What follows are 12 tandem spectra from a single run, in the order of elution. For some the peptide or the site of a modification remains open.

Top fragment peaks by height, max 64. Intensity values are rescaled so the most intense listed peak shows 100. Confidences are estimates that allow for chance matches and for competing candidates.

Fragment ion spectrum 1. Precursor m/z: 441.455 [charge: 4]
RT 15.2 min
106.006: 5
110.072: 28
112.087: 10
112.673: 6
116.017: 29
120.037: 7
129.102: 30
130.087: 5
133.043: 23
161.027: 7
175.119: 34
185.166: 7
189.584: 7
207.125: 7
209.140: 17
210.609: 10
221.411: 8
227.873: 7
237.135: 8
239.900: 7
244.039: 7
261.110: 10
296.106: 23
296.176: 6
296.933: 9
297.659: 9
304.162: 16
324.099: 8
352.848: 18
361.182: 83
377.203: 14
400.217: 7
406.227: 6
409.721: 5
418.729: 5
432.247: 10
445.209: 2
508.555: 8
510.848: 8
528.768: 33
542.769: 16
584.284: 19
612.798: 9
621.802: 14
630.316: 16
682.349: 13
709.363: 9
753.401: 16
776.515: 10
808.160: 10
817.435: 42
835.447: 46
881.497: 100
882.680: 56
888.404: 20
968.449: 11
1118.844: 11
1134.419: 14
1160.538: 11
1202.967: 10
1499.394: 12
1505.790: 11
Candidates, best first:
1. C(+57.02)YKLEH(+57.02)PVTGC(+57.02)GER 25%
2. (+57.02)-C(+57.02)YKLEHPVTGC(+57.02)GER 20%
3. C(+57.02)YK(+57.02)LEHPVTGC(+57.02)GER 15%
4. C(+57.02)YKLE(+57.02)HPVTGC(+57.02)GER 10%
The fragments leave the site open.
Ions assigned under the best match: 110.07: H immonium, 112.09: R-17 immonium, 133.04: a1, 175.12: y1, 261.11: y4^2+, 296.11: a2, 304.16: y2, 324.10: b2, 361.18: y3, 542.77: b8^2+, 584.28: b9-18^2+, 612.80: b10-18^2+, 621.80: b10^2+, 888.40: b6

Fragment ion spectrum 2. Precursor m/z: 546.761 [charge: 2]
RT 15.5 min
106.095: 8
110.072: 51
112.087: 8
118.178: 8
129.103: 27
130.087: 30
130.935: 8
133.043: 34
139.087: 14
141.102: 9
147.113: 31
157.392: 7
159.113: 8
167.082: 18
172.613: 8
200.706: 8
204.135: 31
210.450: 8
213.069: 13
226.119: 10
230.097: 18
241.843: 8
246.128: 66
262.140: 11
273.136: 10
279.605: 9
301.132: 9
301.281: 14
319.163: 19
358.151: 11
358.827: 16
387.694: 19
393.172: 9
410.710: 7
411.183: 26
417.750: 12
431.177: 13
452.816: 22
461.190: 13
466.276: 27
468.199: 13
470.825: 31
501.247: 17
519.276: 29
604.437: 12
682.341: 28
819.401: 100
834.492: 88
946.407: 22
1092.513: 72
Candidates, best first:
1. C(+57.02)LHYTVD(+57.02)K 70%
Ions assigned: 110.07: H immonium, 129.10: y1-18, 130.09: y1-17, 133.04: a1, 147.11: y1, 246.13: a2, 273.14: int. HY-28, 301.13: int. HY, 319.16: y2, 393.17: b3-18, 411.18: b3, 501.25: int. HYTV, 519.28: y4, 682.34: y5, 819.40: y6, 946.41: b7, 1092.51: prec

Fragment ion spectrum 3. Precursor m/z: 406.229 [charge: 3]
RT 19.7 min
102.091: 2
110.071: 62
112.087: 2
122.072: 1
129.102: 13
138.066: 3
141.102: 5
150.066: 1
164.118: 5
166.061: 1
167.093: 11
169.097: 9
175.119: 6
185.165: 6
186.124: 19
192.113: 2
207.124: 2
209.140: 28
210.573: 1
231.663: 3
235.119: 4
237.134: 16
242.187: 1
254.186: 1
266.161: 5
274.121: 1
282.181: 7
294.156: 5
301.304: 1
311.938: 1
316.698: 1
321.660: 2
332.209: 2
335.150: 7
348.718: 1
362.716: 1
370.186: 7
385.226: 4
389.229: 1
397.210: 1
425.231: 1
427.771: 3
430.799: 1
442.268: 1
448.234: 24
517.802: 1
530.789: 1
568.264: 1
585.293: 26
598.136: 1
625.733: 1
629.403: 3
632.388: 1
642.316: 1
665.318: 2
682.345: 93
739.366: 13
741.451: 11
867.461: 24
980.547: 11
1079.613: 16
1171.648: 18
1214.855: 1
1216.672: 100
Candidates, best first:
1. HVIK(+57.02)PHIC(+57.02)R 65%
2. HVIKPH(+57.02)IC(+57.02)R 5%
The fragments leave the site open.
Ions assigned under the best match: 110.07: H immonium, 112.09: R-17 immonium, 175.12: y1, 207.12: int. PH-28, 209.14: a2, 235.12: int. PH, 237.13: b2, 274.12: int. IC(+57.02), 316.70: b5^2+, 332.21: b3-18, 335.15: y2, 385.23: b6^2+, 448.23: y3, 568.26: y4-17, 585.29: y4, 632.39: b5, 665.32: y5-17, 682.35: y5, 867.46: y6, 980.55: y7, 1079.61: y8, 1216.67: prec

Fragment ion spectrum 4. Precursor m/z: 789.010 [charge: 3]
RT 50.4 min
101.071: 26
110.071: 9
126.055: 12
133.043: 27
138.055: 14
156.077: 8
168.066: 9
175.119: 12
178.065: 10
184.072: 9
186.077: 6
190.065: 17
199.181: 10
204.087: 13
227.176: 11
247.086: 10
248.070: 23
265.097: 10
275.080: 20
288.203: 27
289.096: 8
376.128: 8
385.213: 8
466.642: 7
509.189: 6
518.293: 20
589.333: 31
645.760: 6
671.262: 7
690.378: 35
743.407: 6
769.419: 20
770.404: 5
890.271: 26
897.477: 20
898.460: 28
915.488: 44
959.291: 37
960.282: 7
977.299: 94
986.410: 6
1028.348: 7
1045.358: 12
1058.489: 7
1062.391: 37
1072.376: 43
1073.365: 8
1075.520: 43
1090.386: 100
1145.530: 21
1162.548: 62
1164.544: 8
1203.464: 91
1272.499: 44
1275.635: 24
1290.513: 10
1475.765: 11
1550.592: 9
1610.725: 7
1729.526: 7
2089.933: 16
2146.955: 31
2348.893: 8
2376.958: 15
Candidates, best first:
1. C(+57.02)GGC(+57.02)C(+57.02)TH(+57.02)SLLSC(+57.02)QPTATEIR 50%
2. (+57.02)-C(+57.02)GGC(+57.02)C(+57.02)THSLLSC(+57.02)QPTATEIR 20%
The fragments leave the site open.
Ions assigned under the best match: 101.07: Q immonium, 110.07: H immonium, 133.04: a1, 175.12: y1, 190.07: a2, 199.18: int. LL-28, 227.18: int. LL, 247.09: a3, 248.07: int. SC(+57.02), 275.08: b3, 288.20: y2, 289.10: int. C(+57.02)Q, 376.13: int. SC(+57.02)Q, 385.21: y7-18^2+, 518.29: y4, 589.33: y5, 645.76: b11^2+, 690.38: y6, 769.42: y7-18, 770.40: y7-17, 890.27: b7, 897.48: y8-18, 898.46: y8-17, 915.49: y8, 959.29: b8-18, 977.30: b8, 1058.49: y9-17, 1062.39: a9, 1072.38: b9-18, 1075.52: y9, 1090.39: b9, 1145.53: y10-17, 1162.55: y10, 1203.46: b10, 1272.50: b11-18, 1275.64: y11, 1290.51: b11, 1475.77: y13

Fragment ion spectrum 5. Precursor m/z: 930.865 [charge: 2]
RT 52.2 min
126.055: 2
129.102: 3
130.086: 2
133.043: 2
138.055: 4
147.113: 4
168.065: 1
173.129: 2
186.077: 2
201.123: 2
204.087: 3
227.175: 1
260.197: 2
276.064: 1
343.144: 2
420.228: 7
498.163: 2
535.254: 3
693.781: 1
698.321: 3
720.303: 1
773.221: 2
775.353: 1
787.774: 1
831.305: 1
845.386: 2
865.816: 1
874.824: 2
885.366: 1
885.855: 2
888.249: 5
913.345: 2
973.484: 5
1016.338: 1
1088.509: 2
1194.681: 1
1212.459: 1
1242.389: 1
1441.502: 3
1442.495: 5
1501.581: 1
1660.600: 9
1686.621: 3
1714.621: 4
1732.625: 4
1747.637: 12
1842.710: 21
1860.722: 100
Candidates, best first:
1. LSC(+57.02)DC(+57.02)DDKFYDC(+57.02)LK with a sodium ion in place of a proton (+21.982 Da) (unlocalised) 90%
Ions assigned: 129.10: y1-18, 130.09: y1-17, 133.04: C(cam) immonium, 147.11: y1, 173.13: a2, 201.12: b2, 260.20: y2, 343.14: b3-18, 420.23: y3, 498.16: b4, 535.25: y4, 698.32: y5, 773.22: b6, 845.39: y6, 865.82: y13-17^2+, 888.25: b7, 973.48: y7, 1016.34: b8, 1088.51: y8, 1441.50: b11, 1660.60: y12, 1686.62: a13, 1714.62: b13, 1747.64: y13, 1860.72: prec

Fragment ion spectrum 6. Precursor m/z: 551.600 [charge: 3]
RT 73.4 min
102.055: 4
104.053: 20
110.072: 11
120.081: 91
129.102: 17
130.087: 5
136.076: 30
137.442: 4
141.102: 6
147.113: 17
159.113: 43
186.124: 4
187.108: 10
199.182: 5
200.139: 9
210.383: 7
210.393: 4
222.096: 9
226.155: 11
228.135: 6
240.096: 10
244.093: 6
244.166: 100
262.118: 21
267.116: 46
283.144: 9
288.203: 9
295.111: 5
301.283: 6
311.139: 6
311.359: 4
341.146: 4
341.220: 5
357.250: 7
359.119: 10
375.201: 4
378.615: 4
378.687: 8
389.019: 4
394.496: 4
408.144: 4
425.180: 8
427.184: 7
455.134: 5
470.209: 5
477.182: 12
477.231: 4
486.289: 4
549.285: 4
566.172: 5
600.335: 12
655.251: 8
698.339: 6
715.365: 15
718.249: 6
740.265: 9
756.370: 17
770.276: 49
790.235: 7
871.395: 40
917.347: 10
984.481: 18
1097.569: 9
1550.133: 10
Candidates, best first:
1. MYFNLIDTK(+57.02)C(+57.02)YK 75%
Ions assigned: 104.05: M immonium, 120.08: F immonium, 129.10: y1-18, 130.09: y1-17, 136.08: Y immonium, 147.11: y1, 267.12: a2, 295.11: b2, 341.22: int. NLI, 375.20: int. FNL, 378.69: y5^2+, 425.18: int. YFN, 470.21: y3, 549.29: y8^2+, 756.37: y5, 871.40: y6, 984.48: y7, 1097.57: y8

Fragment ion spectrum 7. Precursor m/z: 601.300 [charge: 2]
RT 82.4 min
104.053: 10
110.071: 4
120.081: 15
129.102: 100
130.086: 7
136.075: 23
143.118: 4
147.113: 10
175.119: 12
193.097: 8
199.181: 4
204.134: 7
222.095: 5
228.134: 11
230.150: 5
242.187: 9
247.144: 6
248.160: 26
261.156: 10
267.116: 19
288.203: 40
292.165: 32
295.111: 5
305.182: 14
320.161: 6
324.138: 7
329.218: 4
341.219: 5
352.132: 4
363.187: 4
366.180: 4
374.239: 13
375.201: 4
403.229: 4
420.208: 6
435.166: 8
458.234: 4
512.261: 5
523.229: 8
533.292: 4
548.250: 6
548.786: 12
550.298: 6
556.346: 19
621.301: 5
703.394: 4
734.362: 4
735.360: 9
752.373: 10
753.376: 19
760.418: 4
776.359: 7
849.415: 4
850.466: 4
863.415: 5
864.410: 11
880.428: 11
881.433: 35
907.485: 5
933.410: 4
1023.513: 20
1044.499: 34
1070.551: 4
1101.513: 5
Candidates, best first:
1. MYFNLID(+57.02)TK 70%
Ions assigned: 104.05: M immonium, 120.08: F immonium, 129.10: y1-18, 130.09: y1-17, 136.08: Y immonium, 147.11: y1, 230.15: y2-18, 248.16: y2, 267.12: a2, 295.11: b2, 420.21: y3, 533.29: y4, 760.42: y6, 907.49: y7, 1070.55: y8

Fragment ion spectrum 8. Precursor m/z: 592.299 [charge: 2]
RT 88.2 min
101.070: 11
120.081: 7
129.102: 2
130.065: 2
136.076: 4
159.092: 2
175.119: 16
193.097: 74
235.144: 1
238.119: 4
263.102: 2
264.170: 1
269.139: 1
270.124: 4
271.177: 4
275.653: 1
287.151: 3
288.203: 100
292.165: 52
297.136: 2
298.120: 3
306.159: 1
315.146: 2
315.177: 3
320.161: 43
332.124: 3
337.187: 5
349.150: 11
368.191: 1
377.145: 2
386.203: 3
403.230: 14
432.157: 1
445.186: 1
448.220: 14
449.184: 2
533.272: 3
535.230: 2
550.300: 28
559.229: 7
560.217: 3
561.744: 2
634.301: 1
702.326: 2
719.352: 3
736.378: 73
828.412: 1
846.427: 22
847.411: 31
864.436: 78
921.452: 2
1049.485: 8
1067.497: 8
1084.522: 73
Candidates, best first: none found

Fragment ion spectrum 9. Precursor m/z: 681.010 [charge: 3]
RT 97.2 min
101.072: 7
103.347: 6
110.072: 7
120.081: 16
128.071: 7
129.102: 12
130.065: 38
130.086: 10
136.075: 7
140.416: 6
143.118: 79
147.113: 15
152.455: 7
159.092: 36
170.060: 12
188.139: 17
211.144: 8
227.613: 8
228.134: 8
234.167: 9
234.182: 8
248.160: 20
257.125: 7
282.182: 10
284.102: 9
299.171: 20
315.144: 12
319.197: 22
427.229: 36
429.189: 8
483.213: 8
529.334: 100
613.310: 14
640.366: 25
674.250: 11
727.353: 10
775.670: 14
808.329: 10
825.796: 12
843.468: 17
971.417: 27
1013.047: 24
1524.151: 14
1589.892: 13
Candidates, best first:
1. (+57.02)-LQQWNEDLNWQPIATK 75%
Ions assigned: 101.07: Q immonium, 129.10: y1-18, 130.09: y1-17, 143.12: a1, 147.11: y1, 159.09: W immonium, 211.14: int. PI, 228.13: int. LN, 248.16: y2, 257.13: int. QQ, 282.18: int. PIA, 299.17: b2, 315.14: int. QW, 319.20: y3, 427.23: b3, 429.19: int. QWN, 529.33: y5, 613.31: b4, 640.37: y6-17, 727.35: b5, 843.47: y7, 971.42: b7

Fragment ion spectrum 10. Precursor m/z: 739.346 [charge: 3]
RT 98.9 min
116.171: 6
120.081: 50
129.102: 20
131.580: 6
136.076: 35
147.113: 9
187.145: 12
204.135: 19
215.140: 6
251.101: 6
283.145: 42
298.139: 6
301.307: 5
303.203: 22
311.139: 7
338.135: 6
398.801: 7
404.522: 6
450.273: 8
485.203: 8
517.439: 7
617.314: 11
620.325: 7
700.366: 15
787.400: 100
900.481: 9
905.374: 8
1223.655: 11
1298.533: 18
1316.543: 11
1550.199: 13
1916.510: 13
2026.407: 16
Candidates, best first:
1. FYDC(+57.02)LKN(+0.98)SADTISSYFVGK 90%
Monoisotopic mass: 2215.0143 Da; Intensity explained: 77%; Stretches of unproven order: F1-Y2, D3-T11, S14-Y15
Ions assigned: 120.08: F immonium, 129.10: y1-18, 136.08: Y immonium, 147.11: y1, 187.15: int. TI-28, 204.14: y2, 215.14: int. TI, 251.10: int. SY, 283.15: a2, 303.20: y3, 311.14: b2, 338.14: int. SSY, 450.27: y4, 485.20: int. SSYF, 700.37: y6, 787.40: y7, 900.48: y8, 1298.53: b11-18, 1316.54: b11

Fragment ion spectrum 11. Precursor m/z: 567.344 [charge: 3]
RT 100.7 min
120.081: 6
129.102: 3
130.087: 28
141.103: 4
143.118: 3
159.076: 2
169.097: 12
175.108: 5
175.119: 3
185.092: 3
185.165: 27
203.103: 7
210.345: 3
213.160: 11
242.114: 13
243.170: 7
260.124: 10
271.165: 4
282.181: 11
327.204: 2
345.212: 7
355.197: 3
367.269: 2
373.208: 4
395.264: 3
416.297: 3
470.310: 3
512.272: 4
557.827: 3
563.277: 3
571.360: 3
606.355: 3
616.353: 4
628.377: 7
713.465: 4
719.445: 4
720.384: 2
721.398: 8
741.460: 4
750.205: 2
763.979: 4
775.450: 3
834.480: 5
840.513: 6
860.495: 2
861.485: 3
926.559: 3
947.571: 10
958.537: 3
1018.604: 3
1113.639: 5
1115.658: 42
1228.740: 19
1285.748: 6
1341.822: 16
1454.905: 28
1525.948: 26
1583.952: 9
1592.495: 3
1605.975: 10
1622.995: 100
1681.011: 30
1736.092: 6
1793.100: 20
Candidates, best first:
1. VLTTGLPALISW(+31.99)IKR 90%
Monoisotopic mass: 1699.0032 Da; Intensity explained: 30%; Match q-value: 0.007; Stretches of unproven order: V1-L2, T3-G5, S11-W12, I13-K14
Ions assigned: 175.12: y1, 185.17: a2, 213.16: b2, 242.11: int. TTG-18, 260.12: int. TTG, 282.18: int. LPA, 373.21: int. LTTG, 395.26: int. LPAL, 416.30: y3, 606.36: y10-17^2+, 616.35: y4-18, 721.40: y5, 834.48: y6, 947.57: y7, 1018.60: y8, 1115.66: y9, 1228.74: y10

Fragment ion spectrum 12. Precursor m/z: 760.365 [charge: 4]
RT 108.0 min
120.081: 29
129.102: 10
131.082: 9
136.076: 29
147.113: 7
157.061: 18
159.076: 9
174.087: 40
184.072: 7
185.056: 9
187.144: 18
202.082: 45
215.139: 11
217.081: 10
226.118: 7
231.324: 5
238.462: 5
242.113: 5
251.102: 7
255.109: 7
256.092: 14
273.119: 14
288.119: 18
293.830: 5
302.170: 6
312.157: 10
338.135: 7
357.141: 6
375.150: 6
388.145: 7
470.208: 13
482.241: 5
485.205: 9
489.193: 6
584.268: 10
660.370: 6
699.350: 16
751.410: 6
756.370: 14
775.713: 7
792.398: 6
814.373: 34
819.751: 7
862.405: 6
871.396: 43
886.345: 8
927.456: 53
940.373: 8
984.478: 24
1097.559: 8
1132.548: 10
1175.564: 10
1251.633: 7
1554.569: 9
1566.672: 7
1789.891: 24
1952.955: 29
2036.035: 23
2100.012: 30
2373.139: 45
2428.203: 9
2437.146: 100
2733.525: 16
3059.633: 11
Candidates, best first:
1. NSADTISSYFVGKM(+15.99)YFNLIDTK(+57.02)C(+57.02)YK 50%
2. NSADTISSYFVGKM(+15.99)YFNLID(+57.02)TKC(+57.02)YK 25%
The fragments leave the site open.
Ions assigned under the best match: 120.08: F immonium, 129.10: y1-18, 131.08: int. SA-28, 136.08: Y immonium, 147.11: y1, 159.08: int. SA, 174.09: a2, 184.07: b2-18, 185.06: b2-17, 187.14: int. TI-28, 202.08: b2, 215.14: int. TI, 217.08: int. DT, 251.10: int. SY, 255.11: b3-18, 256.09: b3-17, 273.12: b3, 288.12: int. ADT, 302.17: int. TIS, 338.14: int. SSY, 375.15: int. SADT, 388.15: b4, 470.21: y3, 485.21: int. SSYF, 489.19: b5, 584.27: b6-18, 756.37: y5, 871.40: y6, 927.46: y14^2+, 984.48: y7, 1097.56: y8, 1175.56: y18^2+, 1789.89: y14-64, 1952.96: y15, 2036.04: y16-64, 2100.01: y16, 2437.15: y19

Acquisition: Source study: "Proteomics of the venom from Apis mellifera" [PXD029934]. Sample species: Apis mellifera. Crude venom squeezed from glands and reservoirs into water; reduced, alkylated, trypsin-digested, desalted on C18; nano-LC on Acclaim PepMap C18 (123 min gradient) with Q Exactive HF-X, label-free data-dependent acquisition. The proteins had been digested by trypsin. Instrument = Q Exactive HF-X.